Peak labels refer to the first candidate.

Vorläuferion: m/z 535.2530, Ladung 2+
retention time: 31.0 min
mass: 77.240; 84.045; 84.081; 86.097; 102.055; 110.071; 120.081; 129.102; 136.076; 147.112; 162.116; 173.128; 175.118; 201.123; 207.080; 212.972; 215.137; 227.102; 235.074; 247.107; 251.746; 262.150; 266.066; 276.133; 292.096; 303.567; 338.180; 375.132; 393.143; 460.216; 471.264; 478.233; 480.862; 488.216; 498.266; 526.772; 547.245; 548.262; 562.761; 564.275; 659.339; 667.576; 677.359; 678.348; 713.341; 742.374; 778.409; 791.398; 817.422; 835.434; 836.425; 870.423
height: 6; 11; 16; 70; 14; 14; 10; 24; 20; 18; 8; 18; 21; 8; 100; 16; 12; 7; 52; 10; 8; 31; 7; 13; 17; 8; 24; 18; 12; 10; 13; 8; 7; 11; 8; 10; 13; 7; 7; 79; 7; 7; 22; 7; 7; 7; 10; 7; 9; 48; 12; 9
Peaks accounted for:
- a2, 207.080
- y4, 564.275
- imm L/I, 86.097
- b2, 235.074
- y7, 835.434
- y2, 338.180
- y5, 677.359
- y1, 175.118
- imm Y, 136.076
- b4-H2O, 375.132
- b3, 292.096
- imm E, 102.055
- y4-NH3, 547.245
- b4, 393.143
- internal TL, 215.137
- imm E-H2O, 84.045
- b5-H2O, 488.216
- y6, 778.409
- y7-H2O, 817.422
- internal PE, 227.102
Peptide matches:
  M[Dioxidation]AGTLPEYR, fairly confident
Modified residues: dioxidation on M1 | Formula: C45H72N12O16S | Calculated monoisotopic mass: 1068.4910 Da | Precursor error: +0.4 ppm | Cleavages seen: 6 of 8 | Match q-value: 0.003 | Stretches of unproven order: M1-A2, P6-E7

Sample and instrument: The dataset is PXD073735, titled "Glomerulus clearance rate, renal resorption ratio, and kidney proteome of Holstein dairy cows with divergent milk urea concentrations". Sample source (organism): Bos taurus. Recorded for this sample: strain: German Holstein; material: kidney cortex and medulla; medium: total mixed ration, 15% crude protein. Digestion protease: trypsin. The instrument in this experiment was Q Exactive HF.